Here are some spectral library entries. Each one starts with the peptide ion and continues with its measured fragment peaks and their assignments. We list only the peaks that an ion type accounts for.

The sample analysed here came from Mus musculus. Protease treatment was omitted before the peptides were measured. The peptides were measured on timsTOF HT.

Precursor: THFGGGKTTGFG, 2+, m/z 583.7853
239.115 83.6 <b2>,
285.137 13.3 <internal-HF>,
386.182 53.1 <b3>,
464.727 10.5 <y10 2+>,
533.267 62.0 <y11 2+>,
537.266 39.9 <b11-H2O 2+>,
546.277 13.2 <b11 2+>,
557.256 32.3 <b6>,
574.786 13.5 <precursor-H2O 2+>,
575.263 18.9 <precursor-NH3 2+>,
649.336 16.6 <y7-H2O>,
667.339 27.0 <y7>,
706.347 13.0 <y8-H2O>,
707.338 21.4 <y8-NH3>,
724.359 30.6 <y8>,
781.383 86.0 <y9>,
928.452 100.0 <y10>,
944.463 14.7 <b10>
ID confidence: secure, 99%